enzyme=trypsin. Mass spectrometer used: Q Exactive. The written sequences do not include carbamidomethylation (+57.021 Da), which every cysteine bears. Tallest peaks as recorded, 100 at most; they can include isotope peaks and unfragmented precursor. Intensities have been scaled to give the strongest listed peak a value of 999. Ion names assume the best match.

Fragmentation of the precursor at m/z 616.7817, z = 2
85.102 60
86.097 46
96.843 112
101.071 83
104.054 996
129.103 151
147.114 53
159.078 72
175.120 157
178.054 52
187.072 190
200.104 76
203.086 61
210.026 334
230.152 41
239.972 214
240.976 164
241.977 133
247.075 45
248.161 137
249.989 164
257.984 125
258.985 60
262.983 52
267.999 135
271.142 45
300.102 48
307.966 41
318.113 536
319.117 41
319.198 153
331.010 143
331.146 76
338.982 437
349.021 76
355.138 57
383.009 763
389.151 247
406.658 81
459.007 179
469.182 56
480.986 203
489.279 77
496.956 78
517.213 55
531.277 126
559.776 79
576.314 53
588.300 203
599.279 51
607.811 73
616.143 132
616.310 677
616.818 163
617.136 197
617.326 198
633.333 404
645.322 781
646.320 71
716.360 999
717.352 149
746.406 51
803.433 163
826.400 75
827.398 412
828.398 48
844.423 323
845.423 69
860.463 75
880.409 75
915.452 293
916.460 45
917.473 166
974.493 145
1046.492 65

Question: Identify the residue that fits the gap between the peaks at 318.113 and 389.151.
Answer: Delta = 71.038; match: alanine (A) (residue mass 71.037).

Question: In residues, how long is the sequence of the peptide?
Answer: Its length is 13 residues.

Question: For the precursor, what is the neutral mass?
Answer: It comes to 1231.549 Da, via (m/z − 1.00728) × 2.

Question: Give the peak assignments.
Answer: y1 at 147.114 | y2 at 248.161 | y3 at 319.198 | y5 at 531.277 | y6 at 588.300 | y7 at 645.322 | y8 at 716.360 | y9 at 844.423 | y10 at 915.452 | y11 at 1046.492 | b2 at 187.072 | b3 at 318.113 | b4 at 389.151 | b5 at 517.213 | y1-H2O at 129.103 | y2-H2O at 230.152 | y9-NH3 at 827.398 | b3-H2O at 300.102 | a2 at 159.078 | internal AQ at 200.104 | internal MA at 203.086 | internal DM at 247.075 | internal AQA at 271.142 | internal MAQ at 331.146 | immonium Q at 101.071 | immonium M at 104.054 | b3 iso1 at 319.117 | y7 iso1 at 646.320 | y9-NH3 iso1 at 828.398 | y9 iso1 at 845.423 | y10 iso1 at 916.460

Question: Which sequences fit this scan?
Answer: {"ADMAQAGGPDATK": "confident"}

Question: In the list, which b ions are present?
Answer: b2, b3, b4 and b5.

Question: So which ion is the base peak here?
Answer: m/z: 716.360 | Ion: y8 | Description: the last 8 residues (AGGPDATK), charge 1+